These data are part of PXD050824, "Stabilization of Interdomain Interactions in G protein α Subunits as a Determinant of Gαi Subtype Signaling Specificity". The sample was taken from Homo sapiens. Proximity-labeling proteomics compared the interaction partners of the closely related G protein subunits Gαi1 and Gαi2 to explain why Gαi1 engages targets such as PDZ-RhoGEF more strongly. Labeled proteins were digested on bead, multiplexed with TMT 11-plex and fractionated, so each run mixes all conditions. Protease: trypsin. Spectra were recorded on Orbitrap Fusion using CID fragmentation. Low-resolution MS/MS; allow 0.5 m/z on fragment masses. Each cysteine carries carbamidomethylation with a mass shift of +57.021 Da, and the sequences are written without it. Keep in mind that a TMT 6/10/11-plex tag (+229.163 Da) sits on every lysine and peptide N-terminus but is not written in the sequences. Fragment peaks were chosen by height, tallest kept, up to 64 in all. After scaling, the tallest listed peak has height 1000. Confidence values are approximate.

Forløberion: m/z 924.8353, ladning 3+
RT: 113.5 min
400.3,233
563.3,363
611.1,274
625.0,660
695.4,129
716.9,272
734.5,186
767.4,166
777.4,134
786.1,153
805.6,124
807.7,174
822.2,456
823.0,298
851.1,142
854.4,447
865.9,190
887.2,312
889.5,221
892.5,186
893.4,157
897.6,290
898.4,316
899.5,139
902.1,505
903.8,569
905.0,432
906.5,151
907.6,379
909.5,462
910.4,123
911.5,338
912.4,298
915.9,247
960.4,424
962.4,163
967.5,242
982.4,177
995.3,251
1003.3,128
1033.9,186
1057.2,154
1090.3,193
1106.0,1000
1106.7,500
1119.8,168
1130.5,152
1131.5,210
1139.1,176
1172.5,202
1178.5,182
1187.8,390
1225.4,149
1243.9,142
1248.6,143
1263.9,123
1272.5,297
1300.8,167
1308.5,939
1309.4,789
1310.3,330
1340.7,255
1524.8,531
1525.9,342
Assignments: 767.4 y7; 854.4 y8 +S; 967.5 y9 +I; 1130.5 y10 +Y; 1340.7 y12 +PI; 1524.8 y14 +PS; 1057.2 y18++; 1106.0 y19++ +P; 1243.9 y21++ +LY; 400.3 b2 +GL; 563.3 b3 +Y; 1248.6 b8; 625.0 b8++; 716.9 b10++ +PS; 822.2 b12++ +PI; 903.8 b13++ +Y; 960.4 b14++ +I; 1172.5 b18++; 1119.8 b17-H2O++; 1525.9 y14 iso1
ID: GLYPGSSKPSPIYISSYSSPAR
Confidence: 0.99
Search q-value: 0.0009
Neutral mass: 2771.484 Da